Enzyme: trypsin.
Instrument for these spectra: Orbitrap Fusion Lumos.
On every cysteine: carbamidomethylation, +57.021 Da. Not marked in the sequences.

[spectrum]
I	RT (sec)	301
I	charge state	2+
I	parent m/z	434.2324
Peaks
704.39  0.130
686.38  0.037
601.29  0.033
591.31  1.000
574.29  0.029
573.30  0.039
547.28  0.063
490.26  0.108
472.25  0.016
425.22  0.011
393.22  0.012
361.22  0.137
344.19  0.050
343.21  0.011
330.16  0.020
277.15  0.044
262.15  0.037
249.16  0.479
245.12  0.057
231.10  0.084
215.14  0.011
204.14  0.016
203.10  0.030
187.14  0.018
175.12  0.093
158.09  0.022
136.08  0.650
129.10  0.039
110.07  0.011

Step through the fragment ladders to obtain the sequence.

The precursor appears at m/z 434.2324 with charge 2+; its neutral mass is 866.450 Da.

The y-ion series, read from the C-terminus, with a start of 19.018 (water plus a proton):
y1 175.12: +156.10 = R
y2 262.15: +87.03 = S
y3 361.22: +99.07 = V
y4 490.26: +129.04 = E
y5 591.31: +101.05 = T
y6 704.39: +113.08 = L/I
Intact peptide (MH+) less the final y ion: 163.07 = Y

Matched to YITEVSR, 866.450 Da calc. Note that the steps do not separate L from I.

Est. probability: 99%
Marked peaks: 175.12 = y1+ | 262.15 = y2+ | 361.22 = y3+ | 490.26 = y4+ | 591.31 = y5+ | 704.39 = y6+ | 277.15 = b2+ | 158.09 = y1-NH3+ | 245.12 = y2-NH3+ | 343.21 = y3-H2O+ | 344.19 = y3-NH3+ | 472.25 = y4-H2O+ | 573.30 = y5-H2O+ | 686.38 = y6-H2O+ | 249.16 = a2+ | 425.22 = precursor-H2O++ | 187.14 = int IT-CO | 203.10 = int TE-CO | 215.14 = int IT | 231.10 = int TE | 330.16 = int TEV | 136.08 = Y immonium